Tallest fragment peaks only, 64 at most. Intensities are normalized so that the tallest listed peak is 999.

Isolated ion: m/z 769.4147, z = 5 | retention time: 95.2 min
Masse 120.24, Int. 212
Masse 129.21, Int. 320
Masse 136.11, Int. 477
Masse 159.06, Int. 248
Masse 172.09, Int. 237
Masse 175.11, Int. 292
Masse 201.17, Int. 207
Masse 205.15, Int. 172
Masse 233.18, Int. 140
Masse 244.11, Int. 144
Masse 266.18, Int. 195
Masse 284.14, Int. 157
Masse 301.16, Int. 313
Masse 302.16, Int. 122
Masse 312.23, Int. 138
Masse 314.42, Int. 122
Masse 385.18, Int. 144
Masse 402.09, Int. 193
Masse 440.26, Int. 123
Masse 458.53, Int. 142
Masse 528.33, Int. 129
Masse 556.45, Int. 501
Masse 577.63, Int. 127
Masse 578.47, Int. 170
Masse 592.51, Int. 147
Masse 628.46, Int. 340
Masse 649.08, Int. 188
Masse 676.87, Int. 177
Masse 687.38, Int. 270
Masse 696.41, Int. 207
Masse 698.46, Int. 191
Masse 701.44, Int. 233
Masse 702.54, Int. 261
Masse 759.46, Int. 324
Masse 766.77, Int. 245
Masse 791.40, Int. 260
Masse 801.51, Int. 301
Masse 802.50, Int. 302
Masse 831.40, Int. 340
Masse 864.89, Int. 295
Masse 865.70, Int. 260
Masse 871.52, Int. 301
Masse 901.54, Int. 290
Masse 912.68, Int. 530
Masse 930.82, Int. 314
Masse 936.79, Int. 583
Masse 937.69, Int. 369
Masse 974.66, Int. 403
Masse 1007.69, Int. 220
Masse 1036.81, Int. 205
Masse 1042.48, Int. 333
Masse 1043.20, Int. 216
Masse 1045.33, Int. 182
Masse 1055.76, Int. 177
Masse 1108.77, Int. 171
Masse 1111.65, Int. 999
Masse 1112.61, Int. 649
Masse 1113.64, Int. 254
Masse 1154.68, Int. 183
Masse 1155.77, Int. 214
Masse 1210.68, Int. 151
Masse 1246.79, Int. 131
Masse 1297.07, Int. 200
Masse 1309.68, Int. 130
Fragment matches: {"120.24": "immonium F", "136.11": "immonium Y", "172.09": "b2", "175.11": "y1", "284.14": "b3-NH3", "301.16": "b3", "312.23": "y2", "385.18": "b4-NH3", "402.09": "b4 or y6 2+", "440.26": "y3", "556.45": "y9 2+", "676.87": "b13 2+", "701.44": "y5", "802.50": "y6", "831.40": "y21 3+", "901.54": "y7", "936.79": "y24 3+", "974.66": "y25 3+", "1042.48": "y27 3+", "1111.65": "y9", "1112.61": "y9 isotope", "1155.77": "y20-H2O 2+", "1210.68": "y10", "1297.07": "y22 2+", "1309.68": "y11"}
Best candidate: NGETMSVGFLSQTYLEVIKAEHVVVPIVTFNKHR
Posterior probability: 99%
PTMs: none; Elemental formula: C174H276N46O50S; Calculated mass: 3842.0189 Da; Share of listed intensity explained: 47%; Bonds covered: 16 of 33; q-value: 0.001; Observed mass: 3842.037 Da

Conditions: The sample originates from Mus musculus. Recorded for this sample: strain: TX1072 female embryonic stem cell line or derived clone; material: embryonic stem cell nuclear extract; extract: anti-FLAG immunoprecipitation, on-bead digest. Enzyme used for proteolysis: trypsin. Instrument = Orbitrap Fusion; fragmentation = HCD. MS2 resolution: low (0.5 m/z tolerance).